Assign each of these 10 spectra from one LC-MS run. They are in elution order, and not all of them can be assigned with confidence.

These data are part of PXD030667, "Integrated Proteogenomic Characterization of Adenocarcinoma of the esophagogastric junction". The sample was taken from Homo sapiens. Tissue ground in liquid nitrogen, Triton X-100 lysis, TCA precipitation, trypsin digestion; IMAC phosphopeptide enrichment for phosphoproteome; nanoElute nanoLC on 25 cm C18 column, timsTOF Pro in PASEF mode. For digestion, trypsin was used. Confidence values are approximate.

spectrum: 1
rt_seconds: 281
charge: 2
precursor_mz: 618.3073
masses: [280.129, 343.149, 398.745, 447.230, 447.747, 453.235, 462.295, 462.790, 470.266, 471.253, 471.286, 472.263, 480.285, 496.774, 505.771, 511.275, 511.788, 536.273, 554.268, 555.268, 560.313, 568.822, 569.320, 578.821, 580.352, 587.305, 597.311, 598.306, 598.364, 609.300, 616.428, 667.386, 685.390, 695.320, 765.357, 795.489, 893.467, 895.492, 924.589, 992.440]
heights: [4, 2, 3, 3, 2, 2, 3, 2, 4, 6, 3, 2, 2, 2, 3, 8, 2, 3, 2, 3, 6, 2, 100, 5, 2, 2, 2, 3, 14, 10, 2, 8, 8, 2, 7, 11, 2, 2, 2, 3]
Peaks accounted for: 598.364 (y5) | 765.357 (y6) | 893.467 (y7) | 447.230 (y7++) | 511.275 (y8++) | 471.253 (b4) | 992.440 (b8) | 580.352 (y5-H2O) | 667.386 (y6-H3PO4) | 795.489 (y7-H3PO4) | 462.295 (y8-H3PO4++) | 453.235 (b4-H2O) | 447.747 (b8-H3PO4++) | 569.320 (precursor-H3PO4++) | 609.300 (precursor-H2O++)
Assignment: [+42.0106]-GDKKS[+79.9663]PTRPK
Estimated probability: 99%
Next best: none

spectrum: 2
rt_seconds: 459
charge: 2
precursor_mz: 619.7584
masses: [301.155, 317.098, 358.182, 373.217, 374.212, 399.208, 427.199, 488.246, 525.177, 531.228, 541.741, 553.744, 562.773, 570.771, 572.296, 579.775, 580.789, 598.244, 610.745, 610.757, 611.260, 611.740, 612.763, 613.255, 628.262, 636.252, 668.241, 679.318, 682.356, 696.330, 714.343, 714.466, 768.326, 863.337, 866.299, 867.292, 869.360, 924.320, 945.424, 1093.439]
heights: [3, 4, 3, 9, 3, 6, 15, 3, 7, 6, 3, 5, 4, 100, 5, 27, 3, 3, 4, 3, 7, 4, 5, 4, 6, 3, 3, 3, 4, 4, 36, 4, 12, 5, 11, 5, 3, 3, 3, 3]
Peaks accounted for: 373.217 (y3) | 488.246 (y4) | 714.343 (y6) | 358.182 (b4) | 525.177 (b5) | 866.299 (b8) | 696.330 (y6-H2O) | 863.337 (y7-H2O) | 427.199 (b5-H3PO4) | 768.326 (b8-H3PO4) | 869.360 (b9-H3PO4) | 570.771 (precursor-H3PO4++) | 610.757 (precursor-H2O++)
Assignment: RGSGS[+79.9663]PEDTPR
Estimated probability: 99%
Next best: none

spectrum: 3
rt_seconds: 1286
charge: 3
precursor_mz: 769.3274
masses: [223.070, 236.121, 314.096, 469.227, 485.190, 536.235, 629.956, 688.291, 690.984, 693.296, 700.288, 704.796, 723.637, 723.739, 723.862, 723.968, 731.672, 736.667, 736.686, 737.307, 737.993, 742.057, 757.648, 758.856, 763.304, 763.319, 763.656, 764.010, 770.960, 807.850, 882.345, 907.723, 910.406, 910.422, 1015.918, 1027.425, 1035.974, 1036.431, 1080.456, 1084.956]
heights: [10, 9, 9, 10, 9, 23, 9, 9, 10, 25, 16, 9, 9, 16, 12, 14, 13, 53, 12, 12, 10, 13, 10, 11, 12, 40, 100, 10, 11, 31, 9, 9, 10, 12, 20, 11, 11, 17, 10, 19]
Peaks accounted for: 536.235 (y4) | 1036.431 (y17++) | 1084.956 (y18++) | 723.637 (y18+++) | 693.296 (b6) | 1015.918 (b17++) | 1080.456 (b18++) | 1027.425 (y17-H2O++) | 1035.974 (y18-H3PO4++) | 763.304 (b13-NH3++) | 736.667 (precursor-H3PO4+++) | 763.319 (precursor-H2O+++) | 763.656 (precursor-NH3+++) | 723.968 (y18+++ M+1)
Assignment: HPSQQDTRPAEQS[+79.9663]LDMEEK
Estimated probability: 75%
Next best: HPSQQDT[+79.9663]RPAEQSLDMEEK, probability 15%
The site of the modification is ambiguous.

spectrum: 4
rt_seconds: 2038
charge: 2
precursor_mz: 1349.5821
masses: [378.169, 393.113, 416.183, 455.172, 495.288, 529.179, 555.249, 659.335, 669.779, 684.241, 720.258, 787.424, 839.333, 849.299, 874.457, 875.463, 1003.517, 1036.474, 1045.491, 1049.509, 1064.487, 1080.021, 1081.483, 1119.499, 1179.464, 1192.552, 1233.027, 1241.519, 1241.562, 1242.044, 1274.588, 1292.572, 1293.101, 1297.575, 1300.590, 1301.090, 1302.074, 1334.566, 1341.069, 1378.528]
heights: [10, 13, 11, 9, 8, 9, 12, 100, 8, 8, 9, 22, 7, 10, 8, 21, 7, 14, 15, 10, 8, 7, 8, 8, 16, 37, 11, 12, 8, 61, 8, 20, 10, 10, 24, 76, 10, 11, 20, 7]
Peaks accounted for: 659.335 (y6) | 787.424 (y7) | 874.457 (y8) | 1003.517 (y9) | 1045.491 (y19++) | 1241.562 (y22++) | 1036.474 (y19-H2O++) | 1080.021 (y20-H3PO4++) | 1192.552 (y22-H3PO4++) | 1233.027 (y22-NH3++) | 1297.575 (y23-NH3++) | 1300.590 (precursor-H3PO4++) | 1341.069 (precursor-NH3++) | 393.113 (PQS[+79.9663] internal) | 720.258 (PQS[+79.9663]PTE internal)
Assignment: SEPQS[+79.9663]PTEELSEAETESKPQTEGK
Estimated probability: 55%
Next best: SEPQSPTEELSEAET[+79.9663]ESKPQTEGK, probability 15%; SEPQSPTEELS[+79.9663]EAETESKPQTEGK, probability 10%; S[+79.9663]EPQSPTEELSEAETESKPQTEGK, probability 5%
The site of the modification is ambiguous.

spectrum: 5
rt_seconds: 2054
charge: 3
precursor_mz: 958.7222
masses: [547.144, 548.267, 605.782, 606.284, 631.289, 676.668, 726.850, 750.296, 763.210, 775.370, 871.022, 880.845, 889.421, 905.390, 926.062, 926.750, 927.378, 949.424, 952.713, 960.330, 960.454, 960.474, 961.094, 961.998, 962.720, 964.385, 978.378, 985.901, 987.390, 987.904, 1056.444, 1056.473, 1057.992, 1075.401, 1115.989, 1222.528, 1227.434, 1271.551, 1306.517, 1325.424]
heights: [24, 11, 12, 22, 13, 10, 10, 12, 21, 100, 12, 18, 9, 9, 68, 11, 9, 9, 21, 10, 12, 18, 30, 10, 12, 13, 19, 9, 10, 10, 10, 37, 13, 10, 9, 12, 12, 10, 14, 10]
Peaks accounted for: 548.267 (y9++) | 605.782 (y10++) | 726.850 (y12++) | 775.370 (y13++) | 889.421 (y15++) | 1056.473 (y18++) | 547.144 (b4) | 763.210 (b6) | 1325.424 (b11) | 1227.434 (b11-H3PO4) | 926.062 (precursor-H3PO4+++) | 952.713 (precursor-H2O+++)
Assignment: T[+79.9663]YSDTDSC[+57.0215]SDIPLEDPDRPVHC[+57.0215]SK
Estimated probability: 45%
Next best: TYS[+79.9663]DTDSC[+57.0215]SDIPLEDPDRPVHC[+57.0215]SK, probability 25%; TY[+79.9663]SDTDSC[+57.0215]SDIPLEDPDRPVHC[+57.0215]SK, probability 15%
The site of the modification is ambiguous.

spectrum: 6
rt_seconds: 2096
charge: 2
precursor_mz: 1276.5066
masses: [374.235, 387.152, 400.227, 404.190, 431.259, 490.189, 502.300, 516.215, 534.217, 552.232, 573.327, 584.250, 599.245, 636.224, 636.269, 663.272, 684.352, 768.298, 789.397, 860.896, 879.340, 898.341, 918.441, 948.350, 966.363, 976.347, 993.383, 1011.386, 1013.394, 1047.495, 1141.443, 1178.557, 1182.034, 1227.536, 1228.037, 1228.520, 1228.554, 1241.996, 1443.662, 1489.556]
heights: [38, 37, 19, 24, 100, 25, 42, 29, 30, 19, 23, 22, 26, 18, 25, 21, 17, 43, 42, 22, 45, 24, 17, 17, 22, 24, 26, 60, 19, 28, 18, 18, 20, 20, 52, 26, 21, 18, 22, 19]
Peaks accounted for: 374.235 (y4) | 431.259 (y5) | 502.300 (y6) | 573.327 (y7) | 789.397 (y9) | 918.441 (y10) | 1047.495 (y11) | 1228.520 (y12) | 552.232 (b5) | 768.298 (b7) | 1011.386 (b9) | 684.352 (y8-H2O) | 1443.662 (y15-H3PO4) | 387.152 (b4-H2O) | 534.217 (b5-H2O) | 879.340 (b8-H2O) | 993.383 (b9-H2O) | 1227.536 (precursor-H3PO4++) | 1228.037 (precursor-H3PO4++ M+1)
Assignment: ESSTFTDENPSET[+79.9663]EESEAAGGIGK
Estimated probability: 55%
Next best: ESSTFTDENPS[+79.9663]ETEESEAAGGIGK, probability 35%
The site of the modification is ambiguous.

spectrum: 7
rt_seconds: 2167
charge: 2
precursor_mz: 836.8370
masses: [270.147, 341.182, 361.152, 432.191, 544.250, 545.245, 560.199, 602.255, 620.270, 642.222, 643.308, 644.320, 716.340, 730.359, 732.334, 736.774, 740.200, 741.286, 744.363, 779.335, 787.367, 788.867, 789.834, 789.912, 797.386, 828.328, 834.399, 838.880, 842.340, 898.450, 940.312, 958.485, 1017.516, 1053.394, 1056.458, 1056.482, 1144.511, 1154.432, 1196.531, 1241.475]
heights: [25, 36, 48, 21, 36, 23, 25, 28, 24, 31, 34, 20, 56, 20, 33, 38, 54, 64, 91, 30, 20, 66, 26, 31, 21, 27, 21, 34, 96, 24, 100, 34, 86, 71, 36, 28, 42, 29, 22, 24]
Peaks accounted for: 740.200 (y6) | 940.312 (y8) | 1053.394 (y9) | 1154.432 (y10) | 1241.475 (y11) | 736.774 (y13++) | 361.152 (b3) | 432.191 (b4) | 620.270 (b6) | 834.399 (b8) | 642.222 (y6-H3PO4) | 741.286 (y7-H3PO4) | 842.340 (y8-H3PO4) | 602.255 (b6-H2O) | 828.328 (precursor-NH3++)
Assignment: SLC[+57.0215]ASTLTVS[+79.9663]SGSS[+79.9663]R
Estimated probability: 30%
Next best: SLC[+57.0215]ASTLTVS[+79.9663]SGS[+79.9663]SR, probability 25%; SLC[+57.0215]ASTLTVS[+79.9663]S[+79.9663]GSSR, probability 15%; SLC[+57.0215]ASTLTVSS[+79.9663]GSS[+79.9663]R, probability 10%
The site of the modification is ambiguous.

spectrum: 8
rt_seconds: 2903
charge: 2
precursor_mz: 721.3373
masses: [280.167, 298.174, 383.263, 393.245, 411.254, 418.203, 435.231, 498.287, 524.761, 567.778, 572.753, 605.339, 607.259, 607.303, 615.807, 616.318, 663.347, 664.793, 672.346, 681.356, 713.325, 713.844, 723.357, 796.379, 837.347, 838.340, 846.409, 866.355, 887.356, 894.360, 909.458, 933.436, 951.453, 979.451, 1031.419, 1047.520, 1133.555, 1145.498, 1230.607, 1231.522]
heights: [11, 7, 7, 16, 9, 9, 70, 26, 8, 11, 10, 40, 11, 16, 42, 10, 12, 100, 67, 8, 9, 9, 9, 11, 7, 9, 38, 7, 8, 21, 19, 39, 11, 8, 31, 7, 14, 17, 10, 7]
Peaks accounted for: 435.231 (y3) | 605.339 (y5) | 887.356 (y7) | 1031.419 (y9) | 572.753 (y10++) | 1231.522 (y11) | 664.793 (y12++) | 298.174 (b3) | 411.254 (b4) | 498.287 (b5) | 837.347 (b8) | 894.360 (b9) | 418.203 (y3-NH3) | 846.409 (y8-H3PO4) | 933.436 (y9-H3PO4) | 1133.555 (y11-H3PO4) | 607.259 (y11-H2O++) | 1230.607 (y12-H3PO4) | 615.807 (y12-H3PO4++) | 280.167 (b3-H2O) | 393.245 (b4-H2O) | 796.379 (b9-H3PO4) | 909.458 (b10-H3PO4) | 383.263 (a4) | 866.355 (a9) | 672.346 (precursor-H3PO4++)
Assignment: LPSLSGS[+79.9663]DGIPYR
Estimated probability: 99%
Next best: none

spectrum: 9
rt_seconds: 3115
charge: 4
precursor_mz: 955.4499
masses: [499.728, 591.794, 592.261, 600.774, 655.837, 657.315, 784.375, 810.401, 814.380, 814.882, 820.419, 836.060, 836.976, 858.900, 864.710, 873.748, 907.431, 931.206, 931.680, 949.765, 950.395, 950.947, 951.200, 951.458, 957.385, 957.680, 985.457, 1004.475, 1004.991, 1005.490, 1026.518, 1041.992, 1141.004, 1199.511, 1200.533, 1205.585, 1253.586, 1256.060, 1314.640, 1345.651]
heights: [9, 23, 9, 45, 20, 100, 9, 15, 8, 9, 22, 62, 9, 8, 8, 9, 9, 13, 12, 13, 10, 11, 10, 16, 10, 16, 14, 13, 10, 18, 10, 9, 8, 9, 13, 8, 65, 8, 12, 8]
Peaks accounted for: 591.794 (y12++) | 655.837 (y13++) | 820.419 (y16++) | 1253.586 (y24++) | 836.060 (y24+++) | 873.748 (y25+++) | 1345.651 (y26++) | 499.728 (b8++) | 1200.533 (b10) | 600.774 (b10++) | 657.315 (b11++) | 1141.004 (b20++) | 592.261 (b10-NH3++) | 950.947 (precursor-H2O++++) | 951.200 (precursor-NH3++++) | 951.458 (precursor-NH3++++ M+1)
Assignment: KHNLFEDNMALPSES[+79.9663]VSSLTDLKPPTGSNQASPAR
Estimated probability: 20%
Next best: KHNLFEDNMALPSESVS[+79.9663]SLTDLKPPTGSNQASPAR, probability 20%; KHNLFEDNMALPSESVSS[+79.9663]LTDLKPPTGSNQASPAR, probability 15%; KHNLFEDNMALPS[+79.9663]ESVSSLTDLKPPTGSNQASPAR, probability 5%
The site of the modification is ambiguous.

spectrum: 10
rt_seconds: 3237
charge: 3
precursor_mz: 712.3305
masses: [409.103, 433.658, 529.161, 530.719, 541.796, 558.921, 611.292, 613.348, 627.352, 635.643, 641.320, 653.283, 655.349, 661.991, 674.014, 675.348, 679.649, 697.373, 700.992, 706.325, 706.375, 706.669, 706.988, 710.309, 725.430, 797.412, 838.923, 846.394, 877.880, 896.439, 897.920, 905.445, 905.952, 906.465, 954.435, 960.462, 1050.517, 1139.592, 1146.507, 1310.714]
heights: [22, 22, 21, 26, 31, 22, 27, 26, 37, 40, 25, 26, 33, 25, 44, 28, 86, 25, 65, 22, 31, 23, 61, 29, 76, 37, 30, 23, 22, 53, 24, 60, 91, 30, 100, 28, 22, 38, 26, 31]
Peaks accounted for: 725.430 (y6) | 541.796 (y9++) | 1139.592 (y10) | 655.349 (y12++) | 846.394 (y15++) | 954.435 (y17++) | 697.373 (y13-NH3++) | 797.412 (y15-H3PO4++) | 905.445 (y17-H3PO4++) | 706.325 (precursor-H2O+++) | 706.669 (precursor-NH3+++) | 905.952 (y17-H3PO4++ M+1)
Assignment: VQDTS[+79.9663]NTGLGEDIIHQLSK
Estimated probability: 55%
Next best: VQDTSNT[+79.9663]GLGEDIIHQLSK, probability 30%
The site of the modification is ambiguous.